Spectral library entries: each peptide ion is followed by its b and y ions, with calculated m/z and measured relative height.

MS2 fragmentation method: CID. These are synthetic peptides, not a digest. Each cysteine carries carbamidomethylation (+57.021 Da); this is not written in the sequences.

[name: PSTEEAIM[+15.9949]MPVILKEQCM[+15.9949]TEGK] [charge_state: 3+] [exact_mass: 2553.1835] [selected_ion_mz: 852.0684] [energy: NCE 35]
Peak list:
1006.422 [1.00] (b9)
840.412 [0.87] (y14^2+)
843.428 [0.78] (b15^2+)
913.930 [0.78] (y15^2+)
970.472 [0.73] (y16^2+)
1070.511 [0.60] (y18^2+)
1185.557 [0.58] (y20^2+)
774.892 [0.32] (y13^2+)
1135.033 [0.28] (y19^2+)
728.346 [0.20] (b7)
778.907 [0.20] (b14^2+)
998.392 [0.20] (y8)
615.262 [0.17] (b6)
544.225 [0.12] (b5)
741.291 [0.12] (y6)
1126.487 [0.12] (y9)
1229.073 [0.12] (y21^2+)
907.457 [0.10] (b16^2+)
1103.475 [0.10] (b10)
415.182 [0.08] (b4)
620.289 [0.08] (y10^2+)
676.831 [0.08] (y11^2+)
875.382 [0.08] (b8)
1202.543 [0.08] (b11)
563.747 [0.07] (y9^2+)
726.365 [0.07] (y12^2+)
869.349 [0.07] (y7)
987.473 [0.07] (b17^2+)
1060.990 [0.07] (b18^2+)
1111.514 [0.07] (b19^2+)
1239.571 [0.07] (y10)
1315.627 [0.07] (b12)
499.700 [0.05] (y8^2+)
581.260 [0.05] (y5)
1204.546 [0.05] (b21^2+)
1352.655 [0.05] (y11)
1428.711 [0.05] (b13)
1556.806 [0.05] (b14)
371.149 [0.03] (y6^2+)
1176.036 [0.03] (b20^2+)
434.225 [0.02] (y4)
1548.776 [0.02] (y13)
$$$$

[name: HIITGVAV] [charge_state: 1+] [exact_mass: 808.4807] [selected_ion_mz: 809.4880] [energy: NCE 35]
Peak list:
621.372 [1.00] (b6)
692.409 [0.78] (b7)
559.345 [0.12] (y6)
364.234 [0.10] (b3)
522.303 [0.09] (b5)
465.282 [0.05] (b4)
251.150 [0.04] (b2)
446.261 [0.01] (y5)
672.429 [0.01] (y7)
$$$$

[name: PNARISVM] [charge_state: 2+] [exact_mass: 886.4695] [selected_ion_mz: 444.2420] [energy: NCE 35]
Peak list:
738.426 [1.00] (b7)
369.716 [0.77] (b7^2+)
676.381 [0.42] (y6)
639.357 [0.41] (b6)
150.058 [0.38] (y1)
320.182 [0.30] (b6^2+)
790.424 [0.30] (y7)
212.103 [0.19] (b2)
249.127 [0.17] (y2)
552.325 [0.17] (b5)
605.344 [0.10] (y5)
276.666 [0.07] (b5^2+)
283.140 [0.07] (b3)
338.694 [0.04] (y6^2+)
439.241 [0.04] (b4)
220.124 [0.02] (b4^2+)
303.176 [0.02] (y5^2+)
336.159 [0.02] (y3)
449.243 [0.01] (y4)
$$$$